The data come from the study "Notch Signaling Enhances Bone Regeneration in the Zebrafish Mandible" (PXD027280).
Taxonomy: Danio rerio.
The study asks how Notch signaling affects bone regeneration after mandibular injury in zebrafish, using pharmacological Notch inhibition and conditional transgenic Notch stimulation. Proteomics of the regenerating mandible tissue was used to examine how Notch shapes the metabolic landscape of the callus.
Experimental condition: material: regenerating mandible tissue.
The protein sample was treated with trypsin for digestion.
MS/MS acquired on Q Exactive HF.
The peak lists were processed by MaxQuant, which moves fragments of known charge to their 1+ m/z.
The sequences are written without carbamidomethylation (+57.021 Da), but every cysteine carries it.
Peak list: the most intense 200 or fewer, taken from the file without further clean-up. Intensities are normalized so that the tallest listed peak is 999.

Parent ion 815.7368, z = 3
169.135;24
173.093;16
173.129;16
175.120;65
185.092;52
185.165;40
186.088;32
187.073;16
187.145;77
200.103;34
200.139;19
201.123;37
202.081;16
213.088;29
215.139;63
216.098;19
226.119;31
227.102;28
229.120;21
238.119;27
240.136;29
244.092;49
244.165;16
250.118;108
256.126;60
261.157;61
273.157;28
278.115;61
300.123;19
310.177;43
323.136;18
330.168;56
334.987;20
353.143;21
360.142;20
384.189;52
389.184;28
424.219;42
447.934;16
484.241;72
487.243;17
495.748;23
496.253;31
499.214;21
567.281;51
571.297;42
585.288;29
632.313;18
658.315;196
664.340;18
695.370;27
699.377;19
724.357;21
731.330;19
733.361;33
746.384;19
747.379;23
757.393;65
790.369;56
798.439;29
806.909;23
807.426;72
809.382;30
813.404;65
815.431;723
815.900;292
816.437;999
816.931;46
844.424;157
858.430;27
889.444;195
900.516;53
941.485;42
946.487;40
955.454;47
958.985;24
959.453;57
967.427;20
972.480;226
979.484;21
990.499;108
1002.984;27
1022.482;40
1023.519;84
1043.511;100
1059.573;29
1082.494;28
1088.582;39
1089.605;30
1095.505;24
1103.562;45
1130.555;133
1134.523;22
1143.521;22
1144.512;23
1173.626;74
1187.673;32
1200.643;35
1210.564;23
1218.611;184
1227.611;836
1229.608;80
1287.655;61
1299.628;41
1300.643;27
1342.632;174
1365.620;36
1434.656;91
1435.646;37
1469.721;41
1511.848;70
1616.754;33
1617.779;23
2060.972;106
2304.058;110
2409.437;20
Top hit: NYKPETGVTIDPSAQSVSFYNK
Certainty: confident, 99%
Modifications: none
Matched intensity: 44%
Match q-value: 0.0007
Protein match: Collagen alpha-1(XII) chain (col12a1b, A0A8M6YUY1)
Position in protein: 3152-3173
Species: Danio rerio
Measured neutral mass: 2444.189 Da
Order not fixed by the main ion series: N1-Y2, K3-E5, N21-K22
Interpreted peaks: 173.129 -> int VT-CO; 185.092 -> int PS; 187.145 -> int TI-CO; 200.103 -> int AQ; 201.123 -> int VT; 213.088 -> int DP; 215.139 -> int TI; 216.098 -> int QS; 227.102 -> int PE; 229.120 -> int ID; 250.118 -> a2; 261.157 -> y2; 278.115 -> b2; 300.123 -> int DPS; 330.168 -> int TID; 384.189 -> int PSAQ; 389.184 -> b3-NH3; 424.219 -> y3; 484.241 -> int PETGV; 487.243 -> b9-NH3++; 495.748 -> b9++; 571.297 -> y4; 585.288 -> int PETGVT; 632.313 -> b5; 658.315 -> y5; 733.361 -> b6; 757.393 -> y6; 790.369 -> b7; 844.424 -> y7; 889.444 -> b8; 955.454 -> y8-NH3; 972.480 -> y8; 990.499 -> b9; 1002.984 -> b19-NH3++; 1043.511 -> y9; 1103.562 -> b10; 1130.555 -> y10; 1210.564 -> y11-NH3; 1218.611 -> b11; 1227.611 -> y11; 1342.632 -> y12